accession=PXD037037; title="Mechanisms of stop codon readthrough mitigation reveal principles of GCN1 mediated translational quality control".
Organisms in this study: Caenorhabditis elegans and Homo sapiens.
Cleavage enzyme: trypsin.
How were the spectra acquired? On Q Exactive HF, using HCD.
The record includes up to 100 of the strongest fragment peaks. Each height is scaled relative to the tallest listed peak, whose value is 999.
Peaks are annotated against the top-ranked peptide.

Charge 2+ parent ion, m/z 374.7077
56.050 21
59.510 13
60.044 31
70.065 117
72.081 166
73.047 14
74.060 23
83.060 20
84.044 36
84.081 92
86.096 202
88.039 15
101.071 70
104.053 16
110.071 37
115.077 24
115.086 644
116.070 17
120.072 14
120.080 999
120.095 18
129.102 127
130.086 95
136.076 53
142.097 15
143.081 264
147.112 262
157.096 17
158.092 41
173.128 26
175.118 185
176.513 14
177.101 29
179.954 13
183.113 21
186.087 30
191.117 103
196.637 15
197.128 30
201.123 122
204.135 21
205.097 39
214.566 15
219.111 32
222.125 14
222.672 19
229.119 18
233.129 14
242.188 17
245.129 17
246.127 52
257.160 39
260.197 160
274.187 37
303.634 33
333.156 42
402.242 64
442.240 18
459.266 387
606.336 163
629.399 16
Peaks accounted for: y1 175.118 | y2 274.187 | y3 402.242 | y4 459.266 | y5 606.336 | b2 143.081 | y1-NH3 158.092 | y2-NH3 257.160 | y4-NH3 442.240 | a2 115.086 | int. FG-CO 177.101 | int. GQ 186.087 | int. AF-CO 191.117 | int. FG 205.097 | int. AF 219.111 | int. FGQ 333.156 | V immonium 72.081 | Q-NH3 immonium 84.044 | Q immonium 101.071 | F immonium 120.080
Sequences that fit: {"AAFGQVR": "99%"}
Mods: none
Elemental formula: C33H53N11O9
Calculated monoisotopic mass: 747.4028 Da
Precursor error: -2.6 ppm
Backbone bonds with an ion: 5 of 6
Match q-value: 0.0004
From protein: Mitochondrial thiamine pyrophosphate carrier (SLC25A19, Q9HC21)